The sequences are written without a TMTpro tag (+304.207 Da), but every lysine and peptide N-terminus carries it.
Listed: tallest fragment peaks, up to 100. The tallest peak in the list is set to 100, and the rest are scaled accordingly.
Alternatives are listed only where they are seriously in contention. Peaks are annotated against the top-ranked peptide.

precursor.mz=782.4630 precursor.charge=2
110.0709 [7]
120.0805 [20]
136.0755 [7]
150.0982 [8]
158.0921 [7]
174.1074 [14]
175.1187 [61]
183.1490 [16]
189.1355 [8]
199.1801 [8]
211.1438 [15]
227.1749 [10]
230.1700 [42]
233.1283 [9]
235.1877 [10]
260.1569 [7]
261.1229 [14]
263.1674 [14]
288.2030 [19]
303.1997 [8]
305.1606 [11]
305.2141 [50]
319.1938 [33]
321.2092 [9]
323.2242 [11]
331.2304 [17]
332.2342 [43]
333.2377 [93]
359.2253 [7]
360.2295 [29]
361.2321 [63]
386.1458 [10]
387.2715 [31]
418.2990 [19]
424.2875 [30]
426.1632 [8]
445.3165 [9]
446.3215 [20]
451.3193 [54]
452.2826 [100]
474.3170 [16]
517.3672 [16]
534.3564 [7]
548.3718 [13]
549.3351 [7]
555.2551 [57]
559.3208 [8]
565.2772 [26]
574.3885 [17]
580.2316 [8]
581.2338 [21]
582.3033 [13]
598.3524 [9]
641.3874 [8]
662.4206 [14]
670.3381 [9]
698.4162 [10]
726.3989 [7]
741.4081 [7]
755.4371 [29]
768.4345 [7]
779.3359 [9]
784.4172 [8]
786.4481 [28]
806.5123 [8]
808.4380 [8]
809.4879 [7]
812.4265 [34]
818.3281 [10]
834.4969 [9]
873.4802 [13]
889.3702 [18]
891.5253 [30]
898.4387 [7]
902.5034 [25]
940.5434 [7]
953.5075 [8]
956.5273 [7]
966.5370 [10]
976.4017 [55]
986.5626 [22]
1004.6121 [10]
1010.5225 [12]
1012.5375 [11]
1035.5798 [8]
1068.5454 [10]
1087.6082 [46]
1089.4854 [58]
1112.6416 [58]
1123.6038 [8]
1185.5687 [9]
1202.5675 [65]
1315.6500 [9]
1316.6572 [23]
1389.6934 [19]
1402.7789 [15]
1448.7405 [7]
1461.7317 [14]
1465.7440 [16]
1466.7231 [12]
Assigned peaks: 120.0805 imm F, 305.2141 cleaved tag, 424.2875 a1, 451.3193 y1, 452.2826 b1, 549.3351 b2, 641.3874 y2, 662.4206 b3, 698.4162 y3, 755.4371 y4, 809.4879 b4, 902.5034 y5, 1112.6416 y7
Potential peptides:
- FPLFGGW(kyn)K: very likely
Mods: oxidation to kynurenine on W7
Formula: C65[13C]14H116N12[15N]4O16
Bond coverage: 7 of 7
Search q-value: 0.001
Source protein: Dolichyl-diphosphooligosaccharide--protein glycosyltransferase subunit 1 (Rpn1, Q91YQ5)
Taxon: Mus musculus
Neutral mass: 1562.911 Da
Residues whose order the peaks leave open: none

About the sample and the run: The specimen is from Mus musculus. Sample details: strain: C57BL/6J; genotype: wild type; mixed in run: ages 6, 15, 24 and 30 months. The digestion used trypsin. The instrument used was Orbitrap Fusion Lumos.